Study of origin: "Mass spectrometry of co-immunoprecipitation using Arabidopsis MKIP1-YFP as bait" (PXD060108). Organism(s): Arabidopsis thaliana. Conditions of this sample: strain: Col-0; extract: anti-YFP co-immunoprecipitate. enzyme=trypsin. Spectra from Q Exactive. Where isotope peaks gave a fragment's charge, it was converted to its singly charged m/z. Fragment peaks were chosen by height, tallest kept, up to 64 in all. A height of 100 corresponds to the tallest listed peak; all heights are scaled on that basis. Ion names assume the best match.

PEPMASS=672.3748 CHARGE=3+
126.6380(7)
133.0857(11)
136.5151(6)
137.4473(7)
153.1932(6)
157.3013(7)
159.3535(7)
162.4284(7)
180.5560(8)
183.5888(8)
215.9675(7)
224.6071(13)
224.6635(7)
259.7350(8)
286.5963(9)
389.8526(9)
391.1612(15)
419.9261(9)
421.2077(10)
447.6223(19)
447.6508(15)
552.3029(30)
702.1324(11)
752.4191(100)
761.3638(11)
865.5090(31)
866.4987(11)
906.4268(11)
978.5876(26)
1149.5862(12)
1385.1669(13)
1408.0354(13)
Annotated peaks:
mz,ion
391.1612,b3
421.2077,y3-H2O
552.3029,y4
752.4191,y6
865.5090,y7
978.5876,y8
Best hit: EFNVIGYTLLLSLIEYK (highly likely)
Elemental formula: C97H151N19O27; Monoisotopic mass: 2014.1027 Da; Bonds covered: 5 of 16; Order not shown by the fragments: E1-N3, V4-L9, S12-L13, I14-K17